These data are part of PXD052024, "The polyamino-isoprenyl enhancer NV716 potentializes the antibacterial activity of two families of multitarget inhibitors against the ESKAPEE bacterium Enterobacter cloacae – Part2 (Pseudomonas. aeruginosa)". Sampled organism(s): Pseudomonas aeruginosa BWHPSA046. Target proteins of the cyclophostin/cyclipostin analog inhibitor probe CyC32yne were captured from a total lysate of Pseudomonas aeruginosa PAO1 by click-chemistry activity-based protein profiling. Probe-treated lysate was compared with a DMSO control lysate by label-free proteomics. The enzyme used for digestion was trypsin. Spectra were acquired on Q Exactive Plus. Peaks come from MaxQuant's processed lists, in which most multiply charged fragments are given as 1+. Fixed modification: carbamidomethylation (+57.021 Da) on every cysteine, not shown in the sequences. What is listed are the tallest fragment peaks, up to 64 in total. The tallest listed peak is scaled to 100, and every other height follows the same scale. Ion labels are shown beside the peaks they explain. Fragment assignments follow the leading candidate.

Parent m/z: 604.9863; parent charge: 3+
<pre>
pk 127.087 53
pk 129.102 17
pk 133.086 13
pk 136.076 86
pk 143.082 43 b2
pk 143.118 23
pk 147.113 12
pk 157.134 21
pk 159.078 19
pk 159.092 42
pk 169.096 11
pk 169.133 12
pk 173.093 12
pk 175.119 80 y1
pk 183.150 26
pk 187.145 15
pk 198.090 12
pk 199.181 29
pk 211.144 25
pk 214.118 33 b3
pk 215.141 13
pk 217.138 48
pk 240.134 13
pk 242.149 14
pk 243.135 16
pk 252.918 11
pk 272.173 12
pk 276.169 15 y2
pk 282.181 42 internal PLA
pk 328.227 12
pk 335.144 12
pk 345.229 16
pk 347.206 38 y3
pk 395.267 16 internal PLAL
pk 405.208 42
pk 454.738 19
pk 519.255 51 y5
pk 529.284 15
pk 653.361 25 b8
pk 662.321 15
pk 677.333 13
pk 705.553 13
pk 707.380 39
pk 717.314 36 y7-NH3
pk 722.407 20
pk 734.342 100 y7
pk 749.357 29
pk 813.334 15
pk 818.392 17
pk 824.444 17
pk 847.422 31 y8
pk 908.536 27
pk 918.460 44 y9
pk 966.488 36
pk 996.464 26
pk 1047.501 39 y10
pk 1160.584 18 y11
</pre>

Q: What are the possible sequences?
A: AAAASPLALEALQSGDATR
Match probability: 99%

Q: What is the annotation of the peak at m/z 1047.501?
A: That's y10 at m/z 1047.501, in other words the last 10 residues (EALQSGDATR), charge 1+.

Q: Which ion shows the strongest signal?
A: m/z 734.342 = y7; the last 7 residues (QSGDATR), charge 1+.

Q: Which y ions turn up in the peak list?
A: y1, y2, y3, y5, y7, y8, y9, y10 and y11.